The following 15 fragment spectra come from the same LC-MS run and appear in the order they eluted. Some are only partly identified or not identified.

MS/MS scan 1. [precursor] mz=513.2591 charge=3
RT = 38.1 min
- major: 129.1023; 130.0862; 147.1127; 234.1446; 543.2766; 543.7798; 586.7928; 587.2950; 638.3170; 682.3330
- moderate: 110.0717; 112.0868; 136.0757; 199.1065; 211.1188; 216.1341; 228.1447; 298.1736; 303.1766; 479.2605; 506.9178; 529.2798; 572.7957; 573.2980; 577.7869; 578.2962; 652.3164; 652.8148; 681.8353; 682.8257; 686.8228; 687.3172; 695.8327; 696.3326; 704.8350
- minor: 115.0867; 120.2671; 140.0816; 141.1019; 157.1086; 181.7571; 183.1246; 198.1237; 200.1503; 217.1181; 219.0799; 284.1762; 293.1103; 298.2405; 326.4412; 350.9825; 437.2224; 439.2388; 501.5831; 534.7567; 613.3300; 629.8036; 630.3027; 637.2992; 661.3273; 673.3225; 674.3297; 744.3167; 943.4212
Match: RAPNRPTYESM[Oxidation]AK selected as M+1 99%
Calculated monoisotopic mass: 1535.7515 Da; Residues the ladder does not order: R1-A2, P3-N4, P6-T7, Y8-E9, M11-A12
Fragment annotation: 112.0868 -> imm. R-NH3, 129.1023 -> y1-H2O, 130.0862 -> y1-NH3, 136.0757 -> imm. Y, 147.1127 -> y1, 200.1503 -> a2, 211.1188 -> b2-NH3, 228.1447 -> b2, 298.1736 -> b5^2, 439.2388 -> b4, 506.9178 -> precursor-H2O^3, 534.7567 -> b9-NH3^2, 543.2766 -> b9^2, 543.7798 -> b9^2 isotope, 577.7869 -> b10-H2O^2, 586.7928 -> b10^2, 587.2950 -> b10^2 isotope, 686.8228 -> b12-H2O^2, 687.3172 -> b12-NH3^2, 695.8327 -> b12^2, 696.3326 -> b12^2 isotope, 744.3167 -> y6

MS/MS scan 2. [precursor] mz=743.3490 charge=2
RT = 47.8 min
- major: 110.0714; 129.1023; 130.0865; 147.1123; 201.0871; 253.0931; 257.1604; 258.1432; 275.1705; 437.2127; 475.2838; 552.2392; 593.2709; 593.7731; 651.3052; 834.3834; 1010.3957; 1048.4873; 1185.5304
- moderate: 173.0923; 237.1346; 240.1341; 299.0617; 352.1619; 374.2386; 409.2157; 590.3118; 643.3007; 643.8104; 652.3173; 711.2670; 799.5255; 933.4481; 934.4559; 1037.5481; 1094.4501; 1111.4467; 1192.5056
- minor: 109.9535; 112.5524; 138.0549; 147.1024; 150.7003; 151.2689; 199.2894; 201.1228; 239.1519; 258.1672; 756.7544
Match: AEVHDVEDDTVQK selected as M+1 99%
Calculated monoisotopic mass: 1483.6791 Da; Residues the ladder does not order: A1-E2, E7-D8
Fragment annotation: 110.0714 -> imm. H, 129.1023 -> y1-H2O, 130.0865 -> y1-NH3, 147.1123 -> y1, 173.0923 -> a2, 201.0871 -> b2, 201.1228 -> int. TV, 237.1346 -> int. VH, 253.0931 -> int. HD, 257.1604 -> y2-H2O, 258.1432 -> y2-NH3, 275.1705 -> y2, 352.1619 -> int. VHD, 374.2386 -> y3, 409.2157 -> a4, 437.2127 -> b4, 475.2838 -> y4, 552.2392 -> b5, 590.3118 -> y5, 593.2709 -> y10^2, 593.7731 -> y10^2 isotope, 651.3052 -> b6, 834.3834 -> y7, 933.4481 -> y8, 934.4559 -> y8 isotope, 1010.3957 -> b9, 1048.4873 -> y9, 1111.4467 -> b10, 1185.5304 -> y10, 1192.5056 -> b11-H2O

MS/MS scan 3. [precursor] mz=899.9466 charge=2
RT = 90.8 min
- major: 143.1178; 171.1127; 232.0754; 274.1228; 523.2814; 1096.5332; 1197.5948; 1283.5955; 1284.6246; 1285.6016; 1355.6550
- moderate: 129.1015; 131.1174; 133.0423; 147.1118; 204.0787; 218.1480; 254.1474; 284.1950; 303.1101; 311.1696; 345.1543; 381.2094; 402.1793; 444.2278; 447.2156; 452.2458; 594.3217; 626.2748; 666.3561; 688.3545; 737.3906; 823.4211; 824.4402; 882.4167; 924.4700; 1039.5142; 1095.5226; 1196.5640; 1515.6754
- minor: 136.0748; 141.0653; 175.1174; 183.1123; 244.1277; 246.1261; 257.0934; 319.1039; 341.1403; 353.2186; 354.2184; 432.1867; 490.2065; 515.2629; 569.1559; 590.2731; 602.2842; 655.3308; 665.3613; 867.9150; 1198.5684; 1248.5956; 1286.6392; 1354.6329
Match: AVIC[Carbamidomethyl]ASTGNTSAAAAAYAK selected as M+1 99%
Calculated monoisotopic mass: 1796.8727 Da; Residues the ladder does not order: A1-V2, G8-N9, S11-A12
Fragment annotation: 129.1015 -> y1-H2O, 133.0423 -> imm. C(cam), 136.0748 -> imm. Y, 143.1178 -> a2, 147.1118 -> y1, 171.1127 -> b2, 218.1480 -> y2, 284.1950 -> b3, 319.1039 -> int. C[Carbamidomethyl]AS, 345.1543 -> int. IC[Carbamidomethyl]A, 381.2094 -> y3, 432.1867 -> int. IC[Carbamidomethyl]AS, 444.2278 -> b4, 452.2458 -> y4, 515.2629 -> b5, 523.2814 -> y5, 590.2731 -> y13-NH3^2, 594.3217 -> y6, 602.2842 -> b6, 665.3613 -> y7, 823.4211 -> y9, 924.4700 -> y10, 1095.5226 -> y12, 1096.5332 -> y12 isotope, 1196.5640 -> y13, 1283.5955 -> y14, 1354.6329 -> y15

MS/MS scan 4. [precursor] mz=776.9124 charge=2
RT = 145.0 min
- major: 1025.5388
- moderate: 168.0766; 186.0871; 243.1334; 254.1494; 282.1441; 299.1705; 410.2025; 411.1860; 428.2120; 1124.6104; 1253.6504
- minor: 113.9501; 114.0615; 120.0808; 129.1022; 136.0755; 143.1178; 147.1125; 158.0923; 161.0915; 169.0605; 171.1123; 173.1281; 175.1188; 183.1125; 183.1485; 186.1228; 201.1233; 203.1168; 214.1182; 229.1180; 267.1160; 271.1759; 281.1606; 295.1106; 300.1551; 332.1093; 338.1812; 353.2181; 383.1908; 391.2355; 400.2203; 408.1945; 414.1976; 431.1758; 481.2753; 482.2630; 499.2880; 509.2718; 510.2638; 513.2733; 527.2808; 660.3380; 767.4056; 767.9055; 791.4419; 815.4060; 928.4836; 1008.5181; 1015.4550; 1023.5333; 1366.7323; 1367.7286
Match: QGIEVPISYQVYR selected as M+1 99%
Calculated monoisotopic mass: 1550.8093 Da; Residues the ladder does not order: Q1-G2, S8-V11
Fragment annotation: 136.0755 -> imm. Y, 143.1178 -> int. GI-CO, 158.0923 -> a2, 168.0766 -> b2-H2O, 169.0605 -> b2-NH3, 171.1123 -> int. GI, 173.1281 -> int. IS-CO, 175.1188 -> y1, 183.1125 -> int. IS-H2O, 186.0871 -> b2, 201.1233 -> int. IS, 229.1180 -> int. EV, 243.1334 -> int. IE, 271.1759 -> a3, 281.1606 -> b3-H2O, 282.1441 -> b3-NH3, 299.1705 -> b3, 300.1551 -> int. GIE, 338.1812 -> y2, 400.2203 -> a4, 410.2025 -> b4-H2O, 411.1860 -> b4-NH3, 428.2120 -> b4, 499.2880 -> a5, 509.2718 -> b5-H2O, 513.2733 -> y8^2, 527.2808 -> b5, 767.4056 -> precursor-H2O^2, 767.9055 -> precursor-H2O^2 isotope, 815.4060 -> y6, 928.4836 -> y7, 1008.5181 -> y8-NH3, 1025.5388 -> y8, 1124.6104 -> y9, 1253.6504 -> y10, 1366.7323 -> y11, 1367.7286 -> y11 isotope

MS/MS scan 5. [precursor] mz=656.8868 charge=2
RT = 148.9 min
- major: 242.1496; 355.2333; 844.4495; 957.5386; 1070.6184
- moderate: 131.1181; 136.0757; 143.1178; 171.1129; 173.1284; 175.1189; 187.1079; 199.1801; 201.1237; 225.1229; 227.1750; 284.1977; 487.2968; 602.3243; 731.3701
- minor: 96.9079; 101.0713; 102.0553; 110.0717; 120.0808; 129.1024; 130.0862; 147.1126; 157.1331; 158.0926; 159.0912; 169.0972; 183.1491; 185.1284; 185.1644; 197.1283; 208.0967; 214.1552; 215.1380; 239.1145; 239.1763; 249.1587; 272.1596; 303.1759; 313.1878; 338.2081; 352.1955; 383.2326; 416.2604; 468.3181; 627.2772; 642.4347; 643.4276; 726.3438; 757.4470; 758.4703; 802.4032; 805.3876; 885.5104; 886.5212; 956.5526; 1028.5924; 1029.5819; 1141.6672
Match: IQILLEDIQAR selected as M+1 99%
Calculated monoisotopic mass: 1310.7558 Da; Residues the ladder does not order: I1-Q2, I8-A10
Fragment annotation: 101.0713 -> imm. Q, 102.0553 -> imm. E, 158.0926 -> y1-NH3, 175.1189 -> y1, 199.1801 -> int. IL-CO, 214.1552 -> a2, 225.1229 -> b2-NH3, 227.1750 -> int. IL, 242.1496 -> b2, 313.1878 -> int. IQA, 338.2081 -> b3-NH3, 355.2333 -> b3, 468.3181 -> b4, 487.2968 -> y4, 602.3243 -> y5, 731.3701 -> y6, 844.4495 -> y7, 957.5386 -> y8, 1070.6184 -> y9

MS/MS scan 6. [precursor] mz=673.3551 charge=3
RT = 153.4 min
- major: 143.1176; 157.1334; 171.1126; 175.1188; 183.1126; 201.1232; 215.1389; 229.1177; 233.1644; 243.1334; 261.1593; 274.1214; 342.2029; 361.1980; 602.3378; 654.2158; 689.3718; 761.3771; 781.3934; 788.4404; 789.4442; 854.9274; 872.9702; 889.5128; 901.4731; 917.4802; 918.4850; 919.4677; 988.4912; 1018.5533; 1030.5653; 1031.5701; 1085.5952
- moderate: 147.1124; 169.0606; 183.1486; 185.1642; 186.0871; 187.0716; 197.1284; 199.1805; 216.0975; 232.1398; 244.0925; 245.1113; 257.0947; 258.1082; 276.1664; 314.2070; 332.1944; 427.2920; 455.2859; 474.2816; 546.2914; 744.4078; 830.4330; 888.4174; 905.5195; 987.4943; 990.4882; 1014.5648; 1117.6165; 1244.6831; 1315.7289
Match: LC[Carbamidomethyl]SVDKANVLEVSQLWR selected as M+1 98%
Calculated monoisotopic mass: 2016.0462 Da; Residues the ladder does not order: L1-C2, S3-N8
Fragment annotation: 175.1188 -> y1, 274.1214 -> b2, 342.2029 -> int. VLE, 361.1980 -> y2, 474.2816 -> y3, 602.3378 -> y4, 689.3718 -> y5, 788.4404 -> y6, 789.4442 -> y6 isotope, 888.4174 -> b8, 917.4802 -> y7, 918.4850 -> y7 isotope, 987.4943 -> b9, 988.4912 -> b9 isotope, 1030.5653 -> y8, 1031.5701 -> y8 isotope

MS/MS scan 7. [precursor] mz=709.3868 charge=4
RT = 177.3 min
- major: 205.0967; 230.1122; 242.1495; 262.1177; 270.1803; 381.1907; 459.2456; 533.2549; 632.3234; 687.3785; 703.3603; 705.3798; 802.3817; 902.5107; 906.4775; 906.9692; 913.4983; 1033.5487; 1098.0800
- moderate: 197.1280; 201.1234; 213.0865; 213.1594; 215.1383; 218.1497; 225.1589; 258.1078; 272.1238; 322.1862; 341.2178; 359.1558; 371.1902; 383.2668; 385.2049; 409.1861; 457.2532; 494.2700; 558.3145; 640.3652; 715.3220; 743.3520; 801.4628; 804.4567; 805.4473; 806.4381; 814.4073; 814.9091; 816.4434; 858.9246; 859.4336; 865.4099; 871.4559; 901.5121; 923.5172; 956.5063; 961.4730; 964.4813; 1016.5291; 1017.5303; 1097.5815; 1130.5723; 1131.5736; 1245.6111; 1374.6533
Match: GIVLQEPSVVAIDQDDKLPLAVGEEAK selected as M+1 85%
Calculated monoisotopic mass: 2832.5121 Da; Residues the ladder does not order: G1-V3, Q5-E6, P7-V9, A11-I12, D13-L18, G23-E25, A26-K27
Fragment annotation: 201.1234 -> y2-NH3, 218.1497 -> y2, 270.1803 -> b3, 341.2178 -> int. VLQ, 359.1558 -> int. DDK, 371.1902 -> int. LQE, 383.2668 -> b4, 457.2532 -> y9^2, 533.2549 -> y5, 632.3234 -> y6, 640.3652 -> b6, 703.3603 -> y7, 806.4381 -> b8-H2O, 814.4073 -> y15^2, 814.9091 -> y15^2 isotope, 816.4434 -> y8, 906.4775 -> y17^2, 913.4983 -> y9, 923.5172 -> b9, 1097.5815 -> y21^2, 1098.0800 -> y21^2 isotope

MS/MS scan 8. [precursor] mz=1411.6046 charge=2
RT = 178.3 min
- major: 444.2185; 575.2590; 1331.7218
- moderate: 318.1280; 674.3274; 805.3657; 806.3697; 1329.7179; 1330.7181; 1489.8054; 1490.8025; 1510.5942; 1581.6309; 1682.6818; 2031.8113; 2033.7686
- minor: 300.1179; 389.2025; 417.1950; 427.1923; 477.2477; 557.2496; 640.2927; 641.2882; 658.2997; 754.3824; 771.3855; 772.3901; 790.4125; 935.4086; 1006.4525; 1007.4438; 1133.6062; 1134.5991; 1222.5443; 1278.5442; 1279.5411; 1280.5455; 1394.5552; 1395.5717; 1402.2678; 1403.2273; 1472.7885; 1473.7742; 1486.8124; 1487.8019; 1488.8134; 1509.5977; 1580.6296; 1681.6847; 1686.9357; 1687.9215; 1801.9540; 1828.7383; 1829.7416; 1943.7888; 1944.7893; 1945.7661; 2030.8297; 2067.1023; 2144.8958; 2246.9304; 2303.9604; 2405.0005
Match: TTDVTGTISDFTADDGSDAEM[Oxidation]VMPGDR selected as M+2 99%
Calculated monoisotopic mass: 2819.1749 Da; Residues the ladder does not order: T1-D3, T5-G6, G16-M21, V22-M23, P24-R27
Fragment annotation: 300.1179 -> b3-H2O, 318.1280 -> b3, 417.1950 -> b4, 427.1923 -> y4-NH3, 444.2185 -> y4, 557.2496 -> b6-H2O, 575.2590 -> b6, 658.2997 -> b7-H2O, 674.3274 -> y6, 771.3855 -> b8-H2O, 772.3901 -> b8-H2O isotope, 1280.5455 -> y12, 1395.5717 -> y13, 1510.5942 -> y14, 1581.6309 -> y15, 1682.6818 -> y16, 1829.7416 -> y17, 1944.7893 -> y18, 2031.8113 -> y19, 2144.8958 -> y20

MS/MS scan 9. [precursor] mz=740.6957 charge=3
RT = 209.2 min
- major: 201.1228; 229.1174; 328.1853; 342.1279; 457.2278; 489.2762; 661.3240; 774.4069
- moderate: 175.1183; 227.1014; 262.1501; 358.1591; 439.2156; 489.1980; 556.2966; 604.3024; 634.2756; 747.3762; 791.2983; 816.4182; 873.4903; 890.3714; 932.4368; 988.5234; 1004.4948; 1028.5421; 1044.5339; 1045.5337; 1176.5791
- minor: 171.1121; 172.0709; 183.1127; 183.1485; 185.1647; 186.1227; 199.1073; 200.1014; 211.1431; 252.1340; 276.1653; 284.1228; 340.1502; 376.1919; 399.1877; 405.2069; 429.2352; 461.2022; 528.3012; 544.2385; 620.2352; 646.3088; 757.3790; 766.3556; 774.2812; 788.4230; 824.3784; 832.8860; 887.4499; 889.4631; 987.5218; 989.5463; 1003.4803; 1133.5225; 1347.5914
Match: VEVEVPEDFMGNVIGDLNSR selected as M+1 98%
Calculated monoisotopic mass: 2218.0576 Da; Residues the ladder does not order: V1-E2, P6-M10, N12-V13
Fragment annotation: 171.1121 -> int. IG, 172.0709 -> int. GN, 175.1183 -> y1, 199.1073 -> int. PE-CO, 201.1228 -> a2, 227.1014 -> int. PE, 229.1174 -> b2, 262.1501 -> y2, 328.1853 -> b3, 340.1502 -> int. EVE-H2O, 342.1279 -> int. PED, 358.1591 -> int. EVE, 376.1919 -> y3, 429.2352 -> a4, 439.2156 -> b4-H2O, 457.2278 -> b4, 489.1980 -> int. PEDF, 489.2762 -> y4, 528.3012 -> a5, 556.2966 -> b5, 604.3024 -> y5, 620.2352 -> int. PEDFM, 661.3240 -> y6, 757.3790 -> y7-NH3, 774.4069 -> y7, 987.5218 -> y9, 988.5234 -> y9 isotope, 1044.5339 -> y10, 1045.5337 -> y10 isotope

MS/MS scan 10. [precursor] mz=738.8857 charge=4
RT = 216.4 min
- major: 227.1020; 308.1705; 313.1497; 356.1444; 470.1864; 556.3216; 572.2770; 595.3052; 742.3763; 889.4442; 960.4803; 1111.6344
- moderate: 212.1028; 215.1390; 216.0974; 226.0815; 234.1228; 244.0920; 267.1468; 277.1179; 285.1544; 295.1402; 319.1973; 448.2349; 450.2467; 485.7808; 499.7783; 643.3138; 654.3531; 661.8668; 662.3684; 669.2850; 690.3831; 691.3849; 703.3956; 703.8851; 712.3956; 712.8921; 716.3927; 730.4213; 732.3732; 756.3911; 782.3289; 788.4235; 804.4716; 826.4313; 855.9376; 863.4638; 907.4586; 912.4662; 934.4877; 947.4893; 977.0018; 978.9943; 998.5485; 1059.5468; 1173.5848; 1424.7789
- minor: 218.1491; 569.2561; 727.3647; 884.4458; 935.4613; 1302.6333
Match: GHILNLGHGVLPNTPEENVAFFFETAK selected as M+1 95%
Calculated monoisotopic mass: 2950.4977 Da; Residues the ladder does not order: G1-I3, L4-G9, P12-N13, P15-E16, A26-K27
Fragment annotation: 212.1028 -> int. PN, 216.0974 -> int. NT, 218.1491 -> y2, 226.0815 -> int. EN-H2O, 227.1020 -> int. PE, 244.0920 -> int. EN, 277.1179 -> int. FE, 285.1544 -> int. NLG, 295.1402 -> int. PNT-H2O, 308.1705 -> b3, 313.1497 -> int. PNT, 319.1973 -> y3, 356.1444 -> int. PEE, 448.2349 -> y4, 450.2467 -> b9^2, 470.1864 -> int. PEEN, 499.7783 -> b10^2, 556.3216 -> b11^2, 569.2561 -> int. PEENV, 595.3052 -> y5, 643.3138 -> y11-NH3^2, 661.8668 -> b13^2, 662.3684 -> b13^2 isotope, 703.8851 -> b14-NH3^2, 712.3956 -> b14^2, 712.8921 -> b14^2 isotope, 742.3763 -> y6, 889.4442 -> y7, 960.4803 -> y8, 998.5485 -> b10, 1059.5468 -> y9, 1111.6344 -> b11, 1173.5848 -> y10, 1302.6333 -> y11

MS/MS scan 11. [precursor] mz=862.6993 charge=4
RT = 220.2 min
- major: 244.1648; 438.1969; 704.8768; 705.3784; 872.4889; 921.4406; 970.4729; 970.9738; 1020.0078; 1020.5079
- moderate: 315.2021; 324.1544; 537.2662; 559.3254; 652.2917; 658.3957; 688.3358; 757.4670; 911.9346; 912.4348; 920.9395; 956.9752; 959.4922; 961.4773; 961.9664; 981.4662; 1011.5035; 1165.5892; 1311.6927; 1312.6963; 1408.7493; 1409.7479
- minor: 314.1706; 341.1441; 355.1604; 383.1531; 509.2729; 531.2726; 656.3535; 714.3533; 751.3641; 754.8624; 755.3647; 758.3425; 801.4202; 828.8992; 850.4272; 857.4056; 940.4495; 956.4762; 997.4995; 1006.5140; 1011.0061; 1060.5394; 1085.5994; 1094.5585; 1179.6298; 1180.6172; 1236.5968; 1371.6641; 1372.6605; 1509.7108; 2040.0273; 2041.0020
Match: EGDVLAFAHGFNIHFGQVVPPENVDVVMIAPK selected as M+1 90%
Calculated monoisotopic mass: 3445.7493 Da; Residues the ladder does not order: E1-H9, G10-I13, F15-Q17, P21-E22, N23-V24, M28-I29, P31-K32
Fragment annotation: 244.1648 -> y2, 314.1706 -> int. VDV, 315.2021 -> y3, 324.1544 -> int. PPE, 341.1441 -> int. PEN, 383.1531 -> b4-H2O, 438.1969 -> int. PPEN, 537.2662 -> int. PPENV, 559.3254 -> y5, 652.2917 -> int. PPENVD, 656.3535 -> y12^2, 658.3957 -> y6, 704.8768 -> y13^2, 705.3784 -> y13^2 isotope, 754.8624 -> b14^2, 755.3647 -> b14^2 isotope, 757.4670 -> y7, 872.4889 -> y8, 911.9346 -> b17-H2O^2, 912.4348 -> b17-NH3^2, 920.9395 -> b17^2, 921.4406 -> b17^2 isotope, 940.4495 -> b9, 961.4773 -> b18-H2O^2, 961.9664 -> b18-NH3^2, 970.4729 -> b18^2, 970.9738 -> b18^2 isotope, 1011.0061 -> b19-H2O^2, 1011.5035 -> b19-NH3^2, 1020.0078 -> b19^2, 1020.5079 -> b19^2 isotope, 1085.5994 -> y10, 1311.6927 -> y12, 1312.6963 -> y12 isotope, 1371.6641 -> b13, 1372.6605 -> b13 isotope, 1408.7493 -> y13, 1409.7479 -> y13 isotope

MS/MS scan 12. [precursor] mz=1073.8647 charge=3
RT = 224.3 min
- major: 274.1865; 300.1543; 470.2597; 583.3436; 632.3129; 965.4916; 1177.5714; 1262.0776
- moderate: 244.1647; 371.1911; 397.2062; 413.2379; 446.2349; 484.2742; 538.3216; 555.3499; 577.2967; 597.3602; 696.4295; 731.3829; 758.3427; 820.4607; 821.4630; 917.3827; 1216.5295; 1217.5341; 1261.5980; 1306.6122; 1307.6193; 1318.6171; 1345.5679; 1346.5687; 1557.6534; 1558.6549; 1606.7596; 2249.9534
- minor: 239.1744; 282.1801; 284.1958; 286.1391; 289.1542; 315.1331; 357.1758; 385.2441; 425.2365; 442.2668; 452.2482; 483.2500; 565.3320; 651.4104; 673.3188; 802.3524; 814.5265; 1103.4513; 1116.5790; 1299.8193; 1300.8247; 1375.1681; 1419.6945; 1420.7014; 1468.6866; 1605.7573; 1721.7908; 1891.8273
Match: VALGEIIPALDFEEDGEIEPDPHVWGDVR selected as M+2 90%
Calculated monoisotopic mass: 3216.5615 Da; Residues the ladder does not order: V1-L3, G4-E5, P8-D15, G16-E17, P20-D21, P22-H23, G26-D27, V28-R29
Fragment annotation: 274.1865 -> y2, 282.1801 -> int. IPA, 284.1958 -> b3, 300.1543 -> int. LGE, 371.1911 -> int. ALGE, 397.2062 -> int. PALD, 413.2379 -> int. LGEI, 442.2668 -> a5, 446.2349 -> y4, 452.2482 -> b5-H2O, 470.2597 -> b5, 483.2500 -> y8^2, 555.3499 -> a6, 565.3320 -> b6-H2O, 583.3436 -> b6, 632.3129 -> y5, 673.3188 -> int. PALDFE, 696.4295 -> b7, 731.3829 -> y6, 965.4916 -> y8, 1177.5714 -> y10, 1306.6122 -> y11, 1307.6193 -> y11 isotope, 1419.6945 -> y12, 1420.7014 -> y12 isotope, 1605.7573 -> y14, 1606.7596 -> y14 isotope

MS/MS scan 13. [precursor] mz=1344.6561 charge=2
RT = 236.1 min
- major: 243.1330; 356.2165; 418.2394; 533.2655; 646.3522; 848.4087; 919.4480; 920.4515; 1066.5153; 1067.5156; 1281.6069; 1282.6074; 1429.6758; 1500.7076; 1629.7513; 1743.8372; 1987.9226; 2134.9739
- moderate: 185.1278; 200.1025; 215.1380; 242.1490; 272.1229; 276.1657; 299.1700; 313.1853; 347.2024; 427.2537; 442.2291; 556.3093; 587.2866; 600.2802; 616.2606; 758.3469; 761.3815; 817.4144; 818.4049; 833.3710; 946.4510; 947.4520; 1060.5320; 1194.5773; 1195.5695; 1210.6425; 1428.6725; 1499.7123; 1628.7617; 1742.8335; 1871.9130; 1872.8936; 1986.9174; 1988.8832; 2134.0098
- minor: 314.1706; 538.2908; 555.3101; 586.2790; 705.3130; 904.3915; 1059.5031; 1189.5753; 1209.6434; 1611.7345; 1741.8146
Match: LELAQFDELEAFSQFASDLDAATR selected as M+1 98%
Calculated monoisotopic mass: 2686.2762 Da; Residues the ladder does not order: L1-E2, F6-D7, T23-R24
Fragment annotation: 215.1380 -> a2, 243.1330 -> b2, 276.1657 -> y2, 313.1853 -> int. LAQ, 314.1706 -> int. ELA, 347.2024 -> y3, 356.2165 -> b3, 418.2394 -> y4, 427.2537 -> b4, 442.2291 -> int. ELAQ, 533.2655 -> y5, 538.2908 -> b5-NH3, 555.3101 -> b5, 556.3093 -> b5 isotope, 646.3522 -> y6, 761.3815 -> y7, 817.4144 -> b7, 848.4087 -> y8, 919.4480 -> y9, 920.4515 -> y9 isotope, 946.4510 -> b8, 947.4520 -> b8 isotope, 1066.5153 -> y10, 1067.5156 -> y10 isotope, 1194.5773 -> y11, 1281.6069 -> y12, 1282.6074 -> y12 isotope, 1428.6725 -> y13, 1429.6758 -> y13 isotope, 1499.7123 -> y14, 1500.7076 -> y14 isotope, 1611.7345 -> y15-NH3, 1628.7617 -> y15, 1629.7513 -> y15 isotope, 1741.8146 -> y16

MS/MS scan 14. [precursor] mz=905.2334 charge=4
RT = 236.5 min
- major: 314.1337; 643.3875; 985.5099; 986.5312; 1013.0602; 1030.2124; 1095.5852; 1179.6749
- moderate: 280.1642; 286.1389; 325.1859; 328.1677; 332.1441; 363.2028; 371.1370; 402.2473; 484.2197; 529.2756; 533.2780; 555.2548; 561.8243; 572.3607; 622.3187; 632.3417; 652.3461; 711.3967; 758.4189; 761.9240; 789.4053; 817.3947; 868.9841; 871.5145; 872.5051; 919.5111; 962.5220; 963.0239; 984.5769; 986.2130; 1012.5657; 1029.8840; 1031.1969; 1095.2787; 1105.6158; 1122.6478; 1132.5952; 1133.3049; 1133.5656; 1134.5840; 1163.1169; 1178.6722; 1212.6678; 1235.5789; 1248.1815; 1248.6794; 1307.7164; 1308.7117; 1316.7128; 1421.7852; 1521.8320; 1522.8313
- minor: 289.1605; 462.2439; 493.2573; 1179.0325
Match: TTEPVM[Oxidation]PN[Deamidated]VHAVDSVVSTTITLKGHLLDAGIINR selected as M+2 70%; alternatively TTEPVM[Oxidation]PNVHAVDSVVSTTITLKGHLLDAGIINR selected as M+3 15%
Fragment annotation for the first candidate: 286.1389 -> int. AVD, 289.1605 -> y2, 314.1337 -> b3-H2O, 332.1441 -> b3, 402.2473 -> y3, 572.3607 -> y5, 643.3875 -> y6, 758.4189 -> y7, 871.5145 -> y8, 984.5769 -> y9, 1030.2124 -> y29^3, 1095.5852 -> y31^3, 1178.6722 -> y11, 1179.6749 -> y11 isotope

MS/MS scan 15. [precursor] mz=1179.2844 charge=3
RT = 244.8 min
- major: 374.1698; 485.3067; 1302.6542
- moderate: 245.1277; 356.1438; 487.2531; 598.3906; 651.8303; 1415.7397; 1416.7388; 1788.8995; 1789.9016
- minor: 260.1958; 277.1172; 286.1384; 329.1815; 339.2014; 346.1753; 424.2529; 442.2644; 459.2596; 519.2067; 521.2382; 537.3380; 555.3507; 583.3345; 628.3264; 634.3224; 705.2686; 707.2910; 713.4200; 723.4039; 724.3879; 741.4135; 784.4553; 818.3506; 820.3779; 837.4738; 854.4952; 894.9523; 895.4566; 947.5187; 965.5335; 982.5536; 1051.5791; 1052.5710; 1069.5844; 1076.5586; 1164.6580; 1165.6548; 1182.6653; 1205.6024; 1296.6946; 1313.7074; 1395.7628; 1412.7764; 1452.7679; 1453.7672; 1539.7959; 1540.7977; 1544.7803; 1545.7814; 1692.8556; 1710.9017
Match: ILNTLGELQSLMVGEFPFEIPEEYADLPQLK selected as M+2 99%
Calculated monoisotopic mass: 3532.8051 Da; Residues the ladder does not order: I1-T4, G6-E7, G14-F16, P17-F18, P28-Q29, L30-K31
Fragment annotation: 245.1277 -> int. FP, 260.1958 -> y2, 277.1172 -> int. EF, 286.1384 -> int. VGE, 329.1815 -> int. LNT, 339.2014 -> int. LPQ, 356.1438 -> int. PEE, 374.1698 -> int. EFP, 424.2529 -> b4-H2O, 442.2644 -> b4, 485.3067 -> y4, 487.2531 -> int. PFEI, 519.2067 -> int. PEEY, 521.2382 -> int. EFPF, 537.3380 -> b5-H2O, 555.3507 -> b5, 598.3906 -> y5, 651.8303 -> y11^2, 705.2686 -> int. PEEYAD, 713.4200 -> y6, 723.4039 -> b7-H2O, 724.3879 -> b7-NH3, 741.4135 -> b7, 784.4553 -> y7, 837.4738 -> b8-NH3, 854.4952 -> b8, 894.9523 -> y15^2, 895.4566 -> y15^2 isotope, 947.5187 -> y8, 965.5335 -> b9-NH3, 982.5536 -> b9, 1051.5791 -> b10-H2O, 1069.5844 -> b10, 1076.5586 -> y9, 1164.6580 -> b11-H2O, 1165.6548 -> b11-H2O isotope, 1182.6653 -> b11, 1205.6024 -> y10, 1302.6542 -> y11, 1313.7074 -> b12, 1395.7628 -> b13-NH3, 1412.7764 -> b13, 1415.7397 -> y12, 1416.7388 -> y12 isotope, 1452.7679 -> b14-NH3, 1453.7672 -> b14-NH3 isotope, 1544.7803 -> y13, 1545.7814 -> y13 isotope, 1788.8995 -> y15, 1789.9016 -> y15 isotope

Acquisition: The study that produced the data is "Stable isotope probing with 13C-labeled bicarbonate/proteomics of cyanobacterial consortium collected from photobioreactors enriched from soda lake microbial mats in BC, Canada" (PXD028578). Recorded for this sample: organism: cyanobacterial consortium (Candidatus Phormidium alkaliphilum with heterotrophic bacteria); material: cell pellet; treatment: 13C-bicarbonate (2% 13C); setting: stirred photobioreactor, 16:8 h light:dark. Enzyme used for proteolysis: trypsin. Instrument = Q Exactive; fragmentation = HCD.